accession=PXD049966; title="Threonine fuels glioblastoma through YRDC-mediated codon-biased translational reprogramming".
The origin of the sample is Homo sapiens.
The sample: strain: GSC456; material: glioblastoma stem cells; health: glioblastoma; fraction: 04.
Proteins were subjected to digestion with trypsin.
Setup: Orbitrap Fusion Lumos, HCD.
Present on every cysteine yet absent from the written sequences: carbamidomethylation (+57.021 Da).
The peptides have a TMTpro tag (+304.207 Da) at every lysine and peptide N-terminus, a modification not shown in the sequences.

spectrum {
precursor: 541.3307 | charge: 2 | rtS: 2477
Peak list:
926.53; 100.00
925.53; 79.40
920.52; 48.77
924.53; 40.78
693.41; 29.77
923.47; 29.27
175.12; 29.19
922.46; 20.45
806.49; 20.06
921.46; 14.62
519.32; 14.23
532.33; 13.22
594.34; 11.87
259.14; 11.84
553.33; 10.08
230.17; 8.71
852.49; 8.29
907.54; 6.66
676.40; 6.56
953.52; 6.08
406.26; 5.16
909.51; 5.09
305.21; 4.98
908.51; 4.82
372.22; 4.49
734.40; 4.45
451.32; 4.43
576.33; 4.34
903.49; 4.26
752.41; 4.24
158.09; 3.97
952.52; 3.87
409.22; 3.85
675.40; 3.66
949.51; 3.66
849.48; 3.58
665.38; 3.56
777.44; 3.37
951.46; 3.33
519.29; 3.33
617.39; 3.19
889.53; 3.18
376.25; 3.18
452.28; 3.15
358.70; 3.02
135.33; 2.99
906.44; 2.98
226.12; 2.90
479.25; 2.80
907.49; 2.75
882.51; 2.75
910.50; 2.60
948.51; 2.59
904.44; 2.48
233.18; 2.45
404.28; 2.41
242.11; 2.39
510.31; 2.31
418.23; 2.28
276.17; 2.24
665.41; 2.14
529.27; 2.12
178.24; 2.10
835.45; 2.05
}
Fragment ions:
y1 +R	175.12
y2 +T	276.17
y6	676.40
b1 +T	406.26
b3 +ST	594.34
b4 +V	693.41
b5 +L	806.49
b6 +T	907.54
y1-NH3	158.09
y2-NH3	259.14
y3-NH3	372.22
b3-H2O	576.33
b4-H2O	675.40
b6-H2O	889.53
a4	665.41
p-H2O 2+	532.33
tag ion	305.21
Peptide call: TSTVLTR
Match confidence: very high, 99%
Other contenders: none in contention
Elemental formula: C40[13C]7H85N11[15N]2O15; Mass error: +0.4 ppm; Intensity explained: 25%; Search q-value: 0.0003; Protein match: PDZ and LIM domain protein 7 (PDLIM7, Q9NR12); Taxon: Homo sapiens; Measured neutral mass: 1080.647 Da; Order not fixed by the main ion series: S2-T3